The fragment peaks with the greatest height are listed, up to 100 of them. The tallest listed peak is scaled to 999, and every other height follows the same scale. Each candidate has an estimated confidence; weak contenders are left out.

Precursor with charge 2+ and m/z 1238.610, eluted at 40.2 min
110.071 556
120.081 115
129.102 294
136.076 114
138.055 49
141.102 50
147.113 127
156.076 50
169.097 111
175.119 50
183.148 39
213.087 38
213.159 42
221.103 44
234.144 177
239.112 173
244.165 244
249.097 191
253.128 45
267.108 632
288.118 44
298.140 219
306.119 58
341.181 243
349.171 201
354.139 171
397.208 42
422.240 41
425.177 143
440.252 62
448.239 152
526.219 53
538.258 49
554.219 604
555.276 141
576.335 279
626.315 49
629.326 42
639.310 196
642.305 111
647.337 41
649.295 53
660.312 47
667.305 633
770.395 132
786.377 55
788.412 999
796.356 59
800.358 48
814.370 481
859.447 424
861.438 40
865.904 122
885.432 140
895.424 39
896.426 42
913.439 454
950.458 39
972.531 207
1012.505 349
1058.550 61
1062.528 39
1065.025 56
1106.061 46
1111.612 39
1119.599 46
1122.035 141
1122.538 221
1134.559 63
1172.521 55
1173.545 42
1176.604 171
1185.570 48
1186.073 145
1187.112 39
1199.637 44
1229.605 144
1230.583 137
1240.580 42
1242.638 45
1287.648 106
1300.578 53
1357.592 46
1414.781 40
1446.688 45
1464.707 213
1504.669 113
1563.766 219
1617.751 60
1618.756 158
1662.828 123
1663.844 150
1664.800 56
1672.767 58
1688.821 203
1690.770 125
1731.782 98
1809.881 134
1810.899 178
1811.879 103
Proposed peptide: HESAEIFVVC(cam)QGFLAPDKVDSK
Estimated probability: 99%
Other candidates: none
Modified residues: carbamidomethylation on C10 | Chemical formula: C110H170N28O35S | Calculated mass: 2475.2104 Da | Bond coverage: 19 of 21 | Taxon: Homo sapiens | Precursor neutral mass: 2475.205 Da
Annotation: 147.113 [y1], 234.144 [y2], 349.171 [y3], 448.239 [y4], 576.335 [y5], 788.412 [y7], 859.447 [y8], 972.531 [y9], 1119.599 [y10], 1464.707 [y13], 1563.766 [y14], 1662.828 [y15], 267.108 [b2], 354.139 [b3], 425.177 [b4], 554.219 [b5], 667.305 [b6], 814.370 [b7], 913.439 [b8], 1012.505 [b9], 1172.521 [b10], 1300.578 [b11], 1504.669 [b13], 1617.751 [b14], 1688.821 [b15], 1122.035 [b20++], 129.102 [y1-H2O], 770.395 [y7-H2O], 1287.648 [y12-NH3], 1446.688 [y13-H2O], 249.097 [b2-H2O], 649.295 [b6-H2O], 796.356 [b7-H2O], 895.424 [b8-H2O], 239.112 [a2], 526.219 [a5], 639.310 [a6], 786.377 [a7], 1229.605 [precursor-H2O++], 141.102 [internal-AP-CO], 169.097 [internal-AP], 213.087 [internal-PD], 288.118 [internal-ESA], 341.181 [internal-PDK], 397.208 [internal-LAPD], 555.276 [internal-PDKVD], 642.305 [internal-PDKVDS], 110.071 [imm. H], 120.081 [imm. F], 896.426 [b8-H2O M+1], 1122.538 [b20++ M+1], 1663.844 [y15 M+1]

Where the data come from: The sample was prepared from Homo sapiens. Experimental condition: run type: fraction series; strain: MHCC97H; material: cells; health: hepatocellular carcinoma; method: Q Exactive, data-dependent LC-MS/MS. MS2 fragmentation method: HCD.